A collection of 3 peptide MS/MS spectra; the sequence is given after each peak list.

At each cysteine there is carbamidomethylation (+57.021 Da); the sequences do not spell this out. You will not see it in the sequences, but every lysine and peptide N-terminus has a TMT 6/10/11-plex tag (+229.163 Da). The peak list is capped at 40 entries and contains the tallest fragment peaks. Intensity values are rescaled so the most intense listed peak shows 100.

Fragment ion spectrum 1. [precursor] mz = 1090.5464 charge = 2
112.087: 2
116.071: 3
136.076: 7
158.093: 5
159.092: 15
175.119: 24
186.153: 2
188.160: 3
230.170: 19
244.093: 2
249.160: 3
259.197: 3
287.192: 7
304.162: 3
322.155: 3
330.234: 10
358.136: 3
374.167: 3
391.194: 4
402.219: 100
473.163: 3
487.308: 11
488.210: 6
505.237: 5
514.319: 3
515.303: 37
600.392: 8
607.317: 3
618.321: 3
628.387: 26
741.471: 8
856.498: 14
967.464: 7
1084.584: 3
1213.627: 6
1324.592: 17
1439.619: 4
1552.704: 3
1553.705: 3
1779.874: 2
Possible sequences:
- GDIIIDGGNEWYINSER | 0.99
Explained peaks:
112.087: 2 = immonium R-NH3
116.071: 3 = unknown
136.076: 7 = immonium Y
158.093: 5 = y1-NH3
159.092: 15 = immonium W
175.119: 24 = y1
186.153: 2 = unknown
188.160: 3 = unknown
230.170: 19 = intact tag
244.093: 2 = internal NE
249.160: 3 = unknown
259.197: 3 = a1
287.192: 7 = b1
304.162: 3 = y2
322.155: 3 = unknown
330.234: 10 = unknown
358.136: 3 = internal GGNE
374.167: 3 = y3-NH3
391.194: 4 = y3
402.219: 100 = b2
473.163: 3 = unknown
487.308: 11 = a3
488.210: 6 = y4-NH3
505.237: 5 = y4
514.319: 3 = unknown
515.303: 37 = b3
600.392: 8 = a4
607.317: 3 = unknown
618.321: 3 = y5
628.387: 26 = b4
741.471: 8 = b5
856.498: 14 = b6
967.464: 7 = y7
1084.584: 3 = b9
1213.627: 6 = b10
1324.592: 17 = y11
1439.619: 4 = y12
1552.704: 3 = y13
1553.705: 3 = y13 13C
1779.874: 2 = unknown

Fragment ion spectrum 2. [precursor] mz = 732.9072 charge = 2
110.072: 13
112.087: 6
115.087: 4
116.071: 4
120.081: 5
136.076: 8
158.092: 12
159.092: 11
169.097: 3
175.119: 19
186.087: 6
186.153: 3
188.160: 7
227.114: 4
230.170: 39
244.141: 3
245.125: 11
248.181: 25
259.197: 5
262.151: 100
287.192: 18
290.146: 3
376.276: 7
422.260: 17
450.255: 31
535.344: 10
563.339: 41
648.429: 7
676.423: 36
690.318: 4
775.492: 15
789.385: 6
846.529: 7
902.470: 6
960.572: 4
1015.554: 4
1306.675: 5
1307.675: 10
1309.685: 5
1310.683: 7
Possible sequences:
- GYLIVANAGDSR | 0.99
Explained peaks:
110.072: 13 = unknown
112.087: 6 = immonium R-NH3
115.087: 4 = unknown
116.071: 4 = unknown
120.081: 5 = unknown
136.076: 8 = immonium Y
158.092: 12 = y1-NH3
159.092: 11 = unknown
169.097: 3 = unknown
175.119: 19 = y1
186.087: 6 = internal AN
186.153: 3 = unknown
188.160: 7 = unknown
227.114: 4 = unknown
230.170: 39 = intact tag
244.141: 3 = y2-H2O
245.125: 11 = y2-NH3
248.181: 25 = unknown
259.197: 5 = a1
262.151: 100 = y2
287.192: 18 = b1
290.146: 3 = unknown
376.276: 7 = unknown
422.260: 17 = a2
450.255: 31 = b2
535.344: 10 = a3
563.339: 41 = b3
648.429: 7 = a4
676.423: 36 = b4
690.318: 4 = y7
775.492: 15 = b5
789.385: 6 = y8
846.529: 7 = b6
902.470: 6 = y9
960.572: 4 = b7
1015.554: 4 = y10
1306.675: 5 = unknown
1307.675: 10 = unknown
1309.685: 5 = unknown
1310.683: 7 = unknown

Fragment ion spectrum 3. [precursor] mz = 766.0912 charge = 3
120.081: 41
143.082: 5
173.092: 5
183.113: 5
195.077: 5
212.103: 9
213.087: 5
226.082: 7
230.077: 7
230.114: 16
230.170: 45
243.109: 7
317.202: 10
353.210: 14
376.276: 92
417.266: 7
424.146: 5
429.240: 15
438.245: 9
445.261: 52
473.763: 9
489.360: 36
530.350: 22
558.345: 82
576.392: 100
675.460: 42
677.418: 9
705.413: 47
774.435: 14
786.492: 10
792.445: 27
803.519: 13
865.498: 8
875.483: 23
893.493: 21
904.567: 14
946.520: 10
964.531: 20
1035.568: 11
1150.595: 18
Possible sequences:
- SQIFSTAADNQTQVSIK | 0.99
Explained peaks:
120.081: 41 = immonium F
143.082: 5 = internal AA
173.092: 5 = internal TA
183.113: 5 = unknown
195.077: 5 = unknown
212.103: 9 = internal QT-H2O
213.087: 5 = unknown
226.082: 7 = unknown
230.077: 7 = internal DN
230.114: 16 = internal QT
230.170: 45 = intact tag
243.109: 7 = internal NQ
317.202: 10 = b1
353.210: 14 = unknown
376.276: 92 = y1
417.266: 7 = a2
424.146: 5 = unknown
429.240: 15 = unknown
438.245: 9 = unknown
445.261: 52 = b2
473.763: 9 = unknown
489.360: 36 = y2
530.350: 22 = a3
558.345: 82 = b3
576.392: 100 = y3
675.460: 42 = y4
677.418: 9 = a4
705.413: 47 = b4
774.435: 14 = b5-H2O
786.492: 10 = y5-NH3
792.445: 27 = b5
803.519: 13 = y5
865.498: 8 = a6
875.483: 23 = b6-H2O
893.493: 21 = b6
904.567: 14 = y6
946.520: 10 = b7-H2O
964.531: 20 = b7
1035.568: 11 = b8
1150.595: 18 = b9

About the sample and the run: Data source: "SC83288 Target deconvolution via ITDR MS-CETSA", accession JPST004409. Sample from Plasmodium falciparum. Sample details: run type: fraction series; material: live cells; treatment: SC83288 dose series and vehicle (DMSO); thermal challenge temperature: 37 °C; TMT channels: 10-point SC83288 concentration range and DMSO; fraction: 8. The digestion used trypsin. These are HCD spectra acquired on Q Exactive.